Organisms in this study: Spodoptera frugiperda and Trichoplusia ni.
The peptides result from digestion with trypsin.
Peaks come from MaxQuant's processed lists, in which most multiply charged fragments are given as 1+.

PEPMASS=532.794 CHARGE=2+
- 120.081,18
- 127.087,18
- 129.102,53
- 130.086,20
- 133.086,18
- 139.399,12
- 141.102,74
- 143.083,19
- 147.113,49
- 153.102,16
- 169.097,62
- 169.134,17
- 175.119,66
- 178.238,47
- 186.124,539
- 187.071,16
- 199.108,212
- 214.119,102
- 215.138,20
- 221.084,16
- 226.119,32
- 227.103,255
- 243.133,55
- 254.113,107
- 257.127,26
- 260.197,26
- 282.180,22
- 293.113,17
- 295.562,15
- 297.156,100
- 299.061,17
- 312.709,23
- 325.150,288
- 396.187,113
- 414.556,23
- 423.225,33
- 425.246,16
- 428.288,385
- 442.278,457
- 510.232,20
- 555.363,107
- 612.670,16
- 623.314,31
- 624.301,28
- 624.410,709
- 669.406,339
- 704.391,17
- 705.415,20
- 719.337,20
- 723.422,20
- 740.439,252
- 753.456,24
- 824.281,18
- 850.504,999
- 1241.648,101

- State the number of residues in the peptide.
  11 amino acid residues.

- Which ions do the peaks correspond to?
  y1 175.12
AAA internal 214.12
a3 226.12
b3 254.11
IPA internal 282.18
a4 297.16
b4 325.15
b5 396.19
y4-NH3 425.25
y4 442.28
b6 510.23
y5 555.36
b7 623.31
y6 669.41
y7-NH3 723.42
y7 740.44

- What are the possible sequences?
  [Gln->pyro-Glu]-QAAAANIPAVR
Match probability: 98%

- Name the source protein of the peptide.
  Parafibromin (LOC113492611, A0A7E5VCE0, Trichoplusia ni), residues 77 to 87; number of other genes with the same peptide: 1.

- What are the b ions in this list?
  b3, b4, b5, b6 and b7.